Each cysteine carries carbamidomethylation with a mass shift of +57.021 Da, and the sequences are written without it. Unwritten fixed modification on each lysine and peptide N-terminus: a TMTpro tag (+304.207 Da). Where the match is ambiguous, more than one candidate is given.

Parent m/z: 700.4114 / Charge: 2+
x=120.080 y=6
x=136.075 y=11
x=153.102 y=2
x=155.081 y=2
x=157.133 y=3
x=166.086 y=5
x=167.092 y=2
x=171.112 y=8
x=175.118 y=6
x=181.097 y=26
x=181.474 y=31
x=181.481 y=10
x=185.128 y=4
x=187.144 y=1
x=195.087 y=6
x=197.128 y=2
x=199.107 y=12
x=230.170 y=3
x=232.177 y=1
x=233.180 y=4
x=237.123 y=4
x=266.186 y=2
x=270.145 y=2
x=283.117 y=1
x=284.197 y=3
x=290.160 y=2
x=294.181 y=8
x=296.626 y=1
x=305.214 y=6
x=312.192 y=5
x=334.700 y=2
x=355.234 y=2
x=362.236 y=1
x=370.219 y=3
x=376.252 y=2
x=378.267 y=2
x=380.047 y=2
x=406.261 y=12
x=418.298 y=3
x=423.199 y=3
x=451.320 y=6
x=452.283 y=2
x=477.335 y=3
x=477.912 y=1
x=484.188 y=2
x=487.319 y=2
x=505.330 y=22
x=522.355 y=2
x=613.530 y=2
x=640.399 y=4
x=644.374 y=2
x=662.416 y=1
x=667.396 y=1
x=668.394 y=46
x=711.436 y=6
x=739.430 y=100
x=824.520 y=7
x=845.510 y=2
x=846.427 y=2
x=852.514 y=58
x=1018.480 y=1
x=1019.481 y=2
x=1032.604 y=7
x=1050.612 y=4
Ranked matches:
#1 TVYALPTIAF | 99%
Modifications: only the fixed ones | Elemental formula: C62[13C]7H107N11[15N]2O17 | Precursor error: -0.1 ppm | Matched intensity: 75% | Bond coverage: 8 of 9 | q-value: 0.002 | Neutral mass: 1398.808 Da | Specificity: one end was not made by the enzyme
Annotation:
x=120.080 y=6 "imm F"
x=136.075 y=11 "imm Y"
x=153.102 y=2 "none"
x=155.081 y=2 "none"
x=157.133 y=3 "int. AL-CO"
x=166.086 y=5 "y1"
x=167.092 y=2 "none"
x=171.112 y=8 "int. PT-CO"
x=175.118 y=6 "none"
x=181.097 y=26 "int. PT-H2O"
x=181.474 y=31 "none"
x=181.481 y=10 "none"
x=185.128 y=4 "int. AL"
x=187.144 y=1 "none"
x=195.087 y=6 "none"
x=197.128 y=2 "none"
x=199.107 y=12 "int. PT"
x=230.170 y=3 "none"
x=232.177 y=1 "none"
x=233.180 y=4 "none"
x=237.123 y=4 "y2"
x=266.186 y=2 "none"
x=270.145 y=2 "none"
x=283.117 y=1 "none"
x=284.197 y=3 "none"
x=290.160 y=2 "none"
x=294.181 y=8 "int. LPT-H2O"
x=296.626 y=1 "none"
x=305.214 y=6 "tag ion"
x=312.192 y=5 "int. LPT"
x=334.700 y=2 "none"
x=355.234 y=2 "none"
x=362.236 y=1 "none"
x=370.219 y=3 "none"
x=376.252 y=2 "none"
x=378.267 y=2 "a1"
x=380.047 y=2 "none"
x=406.261 y=12 "b1"
x=418.298 y=3 "none"
x=423.199 y=3 "none"
x=451.320 y=6 "none"
x=452.283 y=2 "none"
x=477.335 y=3 "a2"
x=477.912 y=1 "none"
x=484.188 y=2 "none"
x=487.319 y=2 "b2-H2O"
x=505.330 y=22 "b2"
x=522.355 y=2 "none"
x=613.530 y=2 "none"
x=640.399 y=4 "a3"
x=644.374 y=2 "none"
x=662.416 y=1 "none"
x=667.396 y=1 "none"
x=668.394 y=46 "b3"
x=711.436 y=6 "a4"
x=739.430 y=100 "b4"
x=824.520 y=7 "a5"
x=845.510 y=2 "none"
x=846.427 y=2 "none"
x=852.514 y=58 "b5"
x=1018.480 y=1 "none"
x=1019.481 y=2 "none"
x=1032.604 y=7 "b7-H2O"
x=1050.612 y=4 "b7"

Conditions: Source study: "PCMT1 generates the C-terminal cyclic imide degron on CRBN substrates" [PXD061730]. Species in the dataset: Homo sapiens and Mus musculus. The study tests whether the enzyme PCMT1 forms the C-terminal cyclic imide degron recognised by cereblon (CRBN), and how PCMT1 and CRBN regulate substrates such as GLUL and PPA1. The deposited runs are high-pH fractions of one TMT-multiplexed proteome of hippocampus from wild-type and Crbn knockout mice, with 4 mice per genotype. Experimental condition: run type: fraction series; material: hippocampus; tmt channels: wild type and Crbn knockout mice (4 each); fraction: 4. Enzyme: trypsin. The fragmentation method was HCD, and the measurements were made on Orbitrap Eclipse.